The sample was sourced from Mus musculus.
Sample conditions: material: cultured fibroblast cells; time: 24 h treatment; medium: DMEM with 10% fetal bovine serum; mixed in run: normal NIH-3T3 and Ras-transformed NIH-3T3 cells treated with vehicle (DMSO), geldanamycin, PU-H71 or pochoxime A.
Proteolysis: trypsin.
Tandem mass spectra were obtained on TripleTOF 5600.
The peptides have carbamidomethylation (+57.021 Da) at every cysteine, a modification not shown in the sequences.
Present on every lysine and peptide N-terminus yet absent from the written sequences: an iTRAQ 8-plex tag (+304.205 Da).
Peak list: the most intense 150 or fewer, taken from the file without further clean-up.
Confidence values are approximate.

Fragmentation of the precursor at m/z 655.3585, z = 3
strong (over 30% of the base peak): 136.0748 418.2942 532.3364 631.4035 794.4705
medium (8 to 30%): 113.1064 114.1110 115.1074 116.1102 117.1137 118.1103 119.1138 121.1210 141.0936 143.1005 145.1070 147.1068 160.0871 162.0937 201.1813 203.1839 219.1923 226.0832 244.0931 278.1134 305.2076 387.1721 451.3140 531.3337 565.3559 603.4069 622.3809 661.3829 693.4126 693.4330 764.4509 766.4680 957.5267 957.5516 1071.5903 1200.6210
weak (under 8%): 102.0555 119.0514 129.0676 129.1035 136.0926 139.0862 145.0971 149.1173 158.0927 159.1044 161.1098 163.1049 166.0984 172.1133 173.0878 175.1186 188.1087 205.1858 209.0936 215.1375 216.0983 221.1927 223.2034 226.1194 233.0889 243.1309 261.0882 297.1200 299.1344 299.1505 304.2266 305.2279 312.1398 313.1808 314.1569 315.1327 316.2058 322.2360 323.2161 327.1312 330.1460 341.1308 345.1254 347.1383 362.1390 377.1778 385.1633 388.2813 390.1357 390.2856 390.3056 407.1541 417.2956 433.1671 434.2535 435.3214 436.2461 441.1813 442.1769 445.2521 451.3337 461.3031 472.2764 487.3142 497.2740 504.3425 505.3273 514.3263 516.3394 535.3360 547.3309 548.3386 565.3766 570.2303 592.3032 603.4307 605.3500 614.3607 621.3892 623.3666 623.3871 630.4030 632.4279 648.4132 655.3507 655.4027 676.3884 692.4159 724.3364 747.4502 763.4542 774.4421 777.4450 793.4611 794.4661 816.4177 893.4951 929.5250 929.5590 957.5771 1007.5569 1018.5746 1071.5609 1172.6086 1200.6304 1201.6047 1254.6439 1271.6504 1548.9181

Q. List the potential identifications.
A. INVYYNEAAGNK - 0.99

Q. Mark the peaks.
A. 451.3140 -> y1, 565.3559 -> y2, 622.3809 -> y3, 693.4126 -> y4, 764.4509 -> y5, 893.4951 -> y6, 1007.5569 -> y7, 418.2942 -> b1, 532.3364 -> b2, 631.4035 -> b3, 794.4705 -> b4, 957.5267 -> b5, 1071.5903 -> b6, 1200.6210 -> b7, 1271.6504 -> b8, 548.3386 -> y2-NH3, 605.3500 -> y3-NH3, 676.3884 -> y4-NH3, 514.3263 -> b2-H2O, 777.4450 -> b4-NH3, 1254.6439 -> b8-NH3, 390.3056 -> a1, 504.3425 -> a2, 603.4069 -> a3, 766.4680 -> a4, 216.0983 -> int(NE-CO), 226.0832 -> int(NE-H2O), 244.0931 -> int(NE), 278.1134 -> int(YN), 327.1312 -> int(YY), 377.1778 -> int(NVY), 407.1541 -> int(YNE), 102.0555 -> E immonium, 136.0748 -> Y immonium, 113.1064 -> reporter ion, 114.1110 -> reporter ion, 115.1074 -> reporter ion, 116.1102 -> reporter ion, 117.1137 -> reporter ion, 118.1103 -> reporter ion, 119.1138 -> reporter ion, 121.1210 -> reporter ion, 623.3871 -> y3 13C

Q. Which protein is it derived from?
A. Tubulin beta-2A chain (Tubb2a, Q7TMM9), residues 47 to 58.

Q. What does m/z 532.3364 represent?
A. The peak at m/z 532.3364 belongs to b2, i.e. the first 2 residues (IN), charge 1+.

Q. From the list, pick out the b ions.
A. b1, b2, b3, b4, b5, b6, b7 and b8.

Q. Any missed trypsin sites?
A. None present.